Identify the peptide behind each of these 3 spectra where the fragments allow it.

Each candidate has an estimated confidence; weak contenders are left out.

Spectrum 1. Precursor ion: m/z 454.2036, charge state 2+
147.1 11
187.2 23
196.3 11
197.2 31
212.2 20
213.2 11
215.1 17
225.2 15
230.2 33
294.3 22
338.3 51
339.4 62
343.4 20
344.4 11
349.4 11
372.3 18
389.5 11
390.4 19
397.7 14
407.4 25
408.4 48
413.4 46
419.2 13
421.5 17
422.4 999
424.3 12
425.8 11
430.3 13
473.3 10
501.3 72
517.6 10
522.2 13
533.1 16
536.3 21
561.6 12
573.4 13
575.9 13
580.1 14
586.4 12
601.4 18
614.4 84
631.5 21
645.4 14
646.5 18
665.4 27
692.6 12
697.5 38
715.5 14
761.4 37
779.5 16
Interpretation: ENQELM[+15.9949]K
Match probability: 0.90
Intensity explained: 12% | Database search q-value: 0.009 | Source protein: Nestin (NES, P48681)
Fragment assignments: 294.3 -> y2, 407.4 -> y3, 536.3 -> y4, 501.3 -> b4, 614.4 -> b5, 761.4 -> b6

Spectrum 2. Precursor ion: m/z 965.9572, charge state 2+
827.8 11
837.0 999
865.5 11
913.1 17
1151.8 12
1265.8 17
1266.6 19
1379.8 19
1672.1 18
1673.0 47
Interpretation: FYVC[+57.0215]PAVLGSQRFSSGR
Match probability: 0.60
Could also be: anything else - 0.40
Fragment assignments: 837.0 -> b7 or y7

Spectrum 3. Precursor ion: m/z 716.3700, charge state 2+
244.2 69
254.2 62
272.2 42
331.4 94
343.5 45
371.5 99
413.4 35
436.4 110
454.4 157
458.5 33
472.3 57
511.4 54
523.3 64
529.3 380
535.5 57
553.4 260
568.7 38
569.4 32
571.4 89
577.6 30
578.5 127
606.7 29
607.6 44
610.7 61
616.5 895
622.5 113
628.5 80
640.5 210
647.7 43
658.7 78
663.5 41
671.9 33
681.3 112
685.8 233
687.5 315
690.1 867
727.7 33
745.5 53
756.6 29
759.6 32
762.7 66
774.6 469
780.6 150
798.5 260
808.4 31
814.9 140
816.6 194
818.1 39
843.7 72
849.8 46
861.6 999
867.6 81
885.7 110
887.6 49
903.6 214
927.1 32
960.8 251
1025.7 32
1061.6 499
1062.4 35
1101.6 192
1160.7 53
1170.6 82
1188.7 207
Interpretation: LQM[+15.9949]RISAASSVPR
Match probability: 0.65
Could also be: anything else - 0.35
Fragment assignments: 272.2 -> y2, 371.5 -> y3, 458.5 -> y4, 616.5 -> y6, 687.5 -> y7, 774.6 -> y8, 745.5 -> b6, 816.6 -> b7, 1061.6 -> b10, 1160.7 -> b11, 254.2 -> y2-H2O, 756.6 -> y8-H2O, 1025.7 -> y10-H2O, 640.5 -> b5-H2O, 798.5 -> b7-H2O

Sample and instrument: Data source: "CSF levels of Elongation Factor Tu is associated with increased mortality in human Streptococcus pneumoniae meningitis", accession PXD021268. The biological material was derived from Homo sapiens. Enzyme used for proteolysis: trypsin. Spectra were recorded on LTQ Orbitrap using CID fragmentation. MS2 resolution: low (0.5 m/z tolerance).